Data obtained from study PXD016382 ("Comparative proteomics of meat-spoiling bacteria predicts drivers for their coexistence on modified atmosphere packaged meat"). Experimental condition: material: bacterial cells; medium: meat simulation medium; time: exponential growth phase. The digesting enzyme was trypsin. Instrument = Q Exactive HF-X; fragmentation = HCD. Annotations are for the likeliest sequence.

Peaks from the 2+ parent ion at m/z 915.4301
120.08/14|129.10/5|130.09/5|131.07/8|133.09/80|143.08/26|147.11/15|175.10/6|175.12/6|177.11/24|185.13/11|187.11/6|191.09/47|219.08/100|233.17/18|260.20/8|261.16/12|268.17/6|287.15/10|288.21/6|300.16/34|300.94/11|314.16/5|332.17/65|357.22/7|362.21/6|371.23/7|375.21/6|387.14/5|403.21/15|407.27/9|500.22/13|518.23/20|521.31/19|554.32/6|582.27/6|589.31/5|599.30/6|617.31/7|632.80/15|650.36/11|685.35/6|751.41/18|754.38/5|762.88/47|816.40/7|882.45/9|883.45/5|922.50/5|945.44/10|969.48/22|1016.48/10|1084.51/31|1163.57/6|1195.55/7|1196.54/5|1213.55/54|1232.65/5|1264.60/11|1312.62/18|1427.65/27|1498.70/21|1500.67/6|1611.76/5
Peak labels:
b_2 219.08
b_3 332.17
y_10 1213.55
a_2 191.09
int. LAD 300.16
y_9 1084.51
y_12 1427.65
y_8 969.48
y_13 1498.70
b_5 518.23
y_4 521.31
y_11 1312.62
int. FI-CO 233.17
y_6 751.41
y_1 147.11
b_4 403.21
immonium F 120.08
b_5-H2O 500.22
int. FI 261.16
y_5 650.36
int. LA 185.13
y_7 882.45
y_3 407.27
y_2 260.20
b_6 617.31
y_10-H2O 1195.55
b_6-H2O 599.30
int. NFI 375.21
y_10-NH3 1196.54
y_14 1611.76
y_1-NH3 130.09
y_1-H2O 129.10
b_3-H2O 314.16
a_6 589.31
Assignment: SMLADVEDSMTENFIK
Assignment confidence: very high
Modifications: none; Calculated monoisotopic mass: 1828.8223 Da; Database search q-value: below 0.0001